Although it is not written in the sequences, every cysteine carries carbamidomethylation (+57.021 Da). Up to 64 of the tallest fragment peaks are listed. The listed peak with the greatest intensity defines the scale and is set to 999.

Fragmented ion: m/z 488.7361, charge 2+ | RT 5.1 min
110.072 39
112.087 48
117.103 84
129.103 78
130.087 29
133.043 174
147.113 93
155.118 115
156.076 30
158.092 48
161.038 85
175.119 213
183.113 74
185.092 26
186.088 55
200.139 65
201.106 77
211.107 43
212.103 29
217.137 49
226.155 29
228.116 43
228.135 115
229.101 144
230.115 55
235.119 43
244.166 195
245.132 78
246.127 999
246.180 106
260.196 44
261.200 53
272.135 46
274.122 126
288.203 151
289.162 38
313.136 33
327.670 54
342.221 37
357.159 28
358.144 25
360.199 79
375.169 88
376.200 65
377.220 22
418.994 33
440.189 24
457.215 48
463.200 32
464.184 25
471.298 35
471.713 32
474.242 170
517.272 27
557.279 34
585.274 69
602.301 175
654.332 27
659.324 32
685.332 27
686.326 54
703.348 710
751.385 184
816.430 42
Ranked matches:
* CLTQNANR: very high
Mods: only the fixed ones
Chemical formula: C37H65N15O14S
Mass error: +2.1 ppm
Share of listed intensity explained: 56%
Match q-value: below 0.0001
From protein: non-specific serine/threonine protein kinase (CHLRE_05g232750v5, Q6UPR2)
Location: 241-248
Protein's organism: Chlamydomonas reinhardtii
Order not shown by the fragments: none
Assigned peaks: 112.087 imm R-NH3 | 133.043 a1+ | 158.092 y1-NH3+ | 175.119 y1+ | 186.088 int. NA | 212.103 int. TQ-H2O | 230.115 int. TQ | 246.127 a2+ | 272.135 y2-NH3+ | 274.122 b2+ | 289.162 y2+ | 357.159 b3-H2O+ | 360.199 y3+ | 375.169 b3+ | 457.215 y4-NH3+ | 474.242 y4+ | 585.274 y5-NH3+ | 602.301 y5+ | 685.332 y6-H2O+ | 686.326 y6-NH3+ | 703.348 y6+ | 816.430 y7+

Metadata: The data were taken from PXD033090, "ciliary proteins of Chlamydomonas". Species sampled: Chlamydomonas reinhardtii. Sample conditions: strain: 21gr (CC-1690, mt+); genotype: wild type; material: cilia. Protease for the digest: trypsin. Fragment spectra were generated by HCD and measured on Q Exactive HF.